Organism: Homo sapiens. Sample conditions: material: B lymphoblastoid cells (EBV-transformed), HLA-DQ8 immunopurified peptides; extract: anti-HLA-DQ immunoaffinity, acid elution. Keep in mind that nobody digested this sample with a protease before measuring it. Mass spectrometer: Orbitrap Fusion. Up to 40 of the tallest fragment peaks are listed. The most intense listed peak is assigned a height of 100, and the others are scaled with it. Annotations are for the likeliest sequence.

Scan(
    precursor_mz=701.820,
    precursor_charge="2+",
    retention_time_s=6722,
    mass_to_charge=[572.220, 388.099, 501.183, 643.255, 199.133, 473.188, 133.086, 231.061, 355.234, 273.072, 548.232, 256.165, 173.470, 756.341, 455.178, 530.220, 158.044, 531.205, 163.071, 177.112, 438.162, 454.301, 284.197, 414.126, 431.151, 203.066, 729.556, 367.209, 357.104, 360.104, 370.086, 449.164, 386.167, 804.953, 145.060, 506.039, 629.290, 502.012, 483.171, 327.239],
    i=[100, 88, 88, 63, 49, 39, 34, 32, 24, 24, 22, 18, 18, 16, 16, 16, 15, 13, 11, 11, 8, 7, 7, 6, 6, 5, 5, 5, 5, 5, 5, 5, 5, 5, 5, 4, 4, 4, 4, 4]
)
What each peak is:
163.071  y2 +SG
449.164  y5 +DNG
548.232  y6 +V
158.044  b1 +[Acetyl]-D
273.072  b2 +D
388.099  b3 +D
501.183  b4 +I
572.220  b5 +A
643.255  b6 +A
756.341  b7 +L
145.060  y2-H2O
431.151  y5-H2O
530.220  y6-H2O
531.205  y6-NH3
629.290  y7-H2O
370.086  b3-H2O
483.171  b4-H2O
360.104  a3
473.188  a4
203.066  int(DD-CO)
231.061  int(DD)
256.165  int(IAA)
284.197  int(ALV)
355.234  int(AALV)
386.167  int(VDNG)
Call: [Acetyl]-DDDIAALVVDNGSG
Confidence: 99%
Modifications: acetylation on the N-terminus
Theoretical neutral mass: 1401.6260 Da
Bond coverage: 10 of 13
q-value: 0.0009
Measured neutral mass: 1401.625 Da
Order not shown by the fragments: D10-G12, S13-G14